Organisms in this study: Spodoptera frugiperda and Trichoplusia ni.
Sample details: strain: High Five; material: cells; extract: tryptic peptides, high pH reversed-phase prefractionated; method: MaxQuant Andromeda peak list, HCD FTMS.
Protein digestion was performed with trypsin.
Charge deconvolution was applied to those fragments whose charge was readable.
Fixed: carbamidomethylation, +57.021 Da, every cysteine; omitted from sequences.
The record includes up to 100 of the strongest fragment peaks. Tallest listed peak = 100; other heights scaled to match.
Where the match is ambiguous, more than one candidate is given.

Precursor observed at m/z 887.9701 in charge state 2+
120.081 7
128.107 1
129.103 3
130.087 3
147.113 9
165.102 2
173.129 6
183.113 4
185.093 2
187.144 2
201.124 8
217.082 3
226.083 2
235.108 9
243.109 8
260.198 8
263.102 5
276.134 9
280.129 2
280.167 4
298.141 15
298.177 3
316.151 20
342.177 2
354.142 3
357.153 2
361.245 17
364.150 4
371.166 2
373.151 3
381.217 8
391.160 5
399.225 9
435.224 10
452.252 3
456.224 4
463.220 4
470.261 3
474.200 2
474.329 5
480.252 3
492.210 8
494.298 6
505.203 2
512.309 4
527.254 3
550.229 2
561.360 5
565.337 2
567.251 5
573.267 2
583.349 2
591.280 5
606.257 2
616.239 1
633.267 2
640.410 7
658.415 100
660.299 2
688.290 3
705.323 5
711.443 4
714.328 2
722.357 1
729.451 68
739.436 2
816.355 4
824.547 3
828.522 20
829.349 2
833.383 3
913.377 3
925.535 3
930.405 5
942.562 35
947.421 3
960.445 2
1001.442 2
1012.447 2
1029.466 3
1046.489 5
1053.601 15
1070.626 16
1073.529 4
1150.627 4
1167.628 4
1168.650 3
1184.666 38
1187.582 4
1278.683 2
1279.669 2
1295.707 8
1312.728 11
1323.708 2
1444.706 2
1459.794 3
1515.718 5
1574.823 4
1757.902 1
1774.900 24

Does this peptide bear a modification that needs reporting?
No modifications to list.

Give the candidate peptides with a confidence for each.
- VTDFQNQNVAPSLTLK [99%]

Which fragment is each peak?
120.081 imm. F, 129.103 y1-H2O, 130.087 y1-NH3, 147.113 y1, 173.129 a2, 183.113 b2-H2O, 185.093 int(PS), 201.124 b2, 217.082 int(TD), 235.108 int(DF-CO), 243.109 int(QN), 260.198 y2, 263.102 int(DF), 276.134 int(FQ), 280.167 int(PSL-H2O), 298.141 b3-H2O, 298.177 int(PSL), 316.151 b3, 342.177 int(QNV), 357.153 int(NQN), 361.245 y3, 364.150 int(TDF), 371.166 int(QNQ), 391.160 int(DFQ), 399.225 int(PSLT), 435.224 a4, 456.224 int(NQNV), 463.220 b4, 474.329 y4, 492.210 int(TDFQ), 505.203 int(DFQN), 512.309 int(PSLTL), 561.360 y5, 573.267 b5-H2O, 591.280 b5, 640.410 y6-H2O, 658.415 y6, 688.290 b6-NH3, 705.323 b6, 711.443 y7-H2O, 729.451 y7, 816.355 b7-NH3, 828.522 y8, 833.383 b7, 925.535 y9-NH3, 930.405 b8-NH3, 942.562 y9, 947.421 b8, 1029.466 b9-NH3, 1046.489 b9, 1053.601 y10-NH3, 1070.626 y10, 1167.628 y11-NH3, 1184.666 y11, 1295.707 y12-NH3, 1312.728 y12, 1459.794 y13, 1574.823 y14